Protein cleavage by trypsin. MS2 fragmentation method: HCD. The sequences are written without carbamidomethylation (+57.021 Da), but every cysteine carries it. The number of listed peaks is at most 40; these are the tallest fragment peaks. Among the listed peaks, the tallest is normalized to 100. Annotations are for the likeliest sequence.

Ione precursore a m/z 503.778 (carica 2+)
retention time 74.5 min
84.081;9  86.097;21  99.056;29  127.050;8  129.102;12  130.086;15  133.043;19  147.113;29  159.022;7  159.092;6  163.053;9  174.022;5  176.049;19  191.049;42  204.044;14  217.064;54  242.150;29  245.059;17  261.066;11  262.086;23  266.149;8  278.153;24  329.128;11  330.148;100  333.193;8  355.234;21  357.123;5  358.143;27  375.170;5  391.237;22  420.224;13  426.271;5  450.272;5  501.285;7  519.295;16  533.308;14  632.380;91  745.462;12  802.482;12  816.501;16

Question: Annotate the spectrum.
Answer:
m/z 147.113: y1
m/z 278.153: y2
m/z 391.237: y3
m/z 519.295: y4
m/z 632.380: y5
m/z 745.462: y6
m/z 816.501: y7
m/z 191.049: b1
m/z 262.086: b2
m/z 375.170: b3
m/z 129.102: y1-H2O
m/z 130.086: y1-NH3
m/z 501.285: y4-H2O
m/z 163.053: a1
m/z 242.150: LQ internal
m/z 355.234: ILQ internal
m/z 426.271: AILQ internal
m/z 84.081: Imm-K-NH3
m/z 86.097: Imm-L/I

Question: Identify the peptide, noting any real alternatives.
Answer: (carb)-M(ox)AILQIMK
Probability correct: 0.99

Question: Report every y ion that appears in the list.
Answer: y1, y2, y3, y4, y5, y6 and y7.

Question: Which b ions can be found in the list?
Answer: b1, b2 and b3.

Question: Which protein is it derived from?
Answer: Transcription intermediary factor 1-beta (TRIM28, Q13263), residues 297 to 304.

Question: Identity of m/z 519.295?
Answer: The peak at m/z 519.295 belongs to y4, i.e. the last 4 residues (QIMK), charge 1+.